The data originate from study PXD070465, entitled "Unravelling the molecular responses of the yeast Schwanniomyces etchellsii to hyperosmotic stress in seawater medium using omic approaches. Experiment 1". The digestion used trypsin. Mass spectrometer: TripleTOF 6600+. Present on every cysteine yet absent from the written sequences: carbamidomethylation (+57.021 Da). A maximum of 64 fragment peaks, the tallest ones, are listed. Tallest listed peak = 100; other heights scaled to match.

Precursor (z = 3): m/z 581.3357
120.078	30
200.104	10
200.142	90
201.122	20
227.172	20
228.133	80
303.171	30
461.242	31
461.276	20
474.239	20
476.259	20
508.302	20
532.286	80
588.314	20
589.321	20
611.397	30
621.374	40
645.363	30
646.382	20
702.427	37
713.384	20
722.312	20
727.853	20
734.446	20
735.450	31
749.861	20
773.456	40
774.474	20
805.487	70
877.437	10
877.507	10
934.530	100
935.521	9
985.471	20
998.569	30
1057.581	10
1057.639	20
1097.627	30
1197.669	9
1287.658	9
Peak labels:
461.24: y5
532.29: y6 +A
645.36: y7 +L
476.26: b4
702.43: b6 +LL
773.46: b7 +A
998.57: b10 +PAG
1097.63: b11 +V
200.10: int. AAG
228.13: int. AGV
Ranking: {"YALQLLAPAGVLASAAGR": 0.90}
Modified residues: none
Formula: C79H132N22O22
Calculated monoisotopic mass: 1740.9887 Da
Matched intensity: 33%
Cleavages seen: 7 of 17
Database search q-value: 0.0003
Observed mass: 1740.985 Da
Order not shown by the fragments: Y1-Q4, P8-G10, S14-R18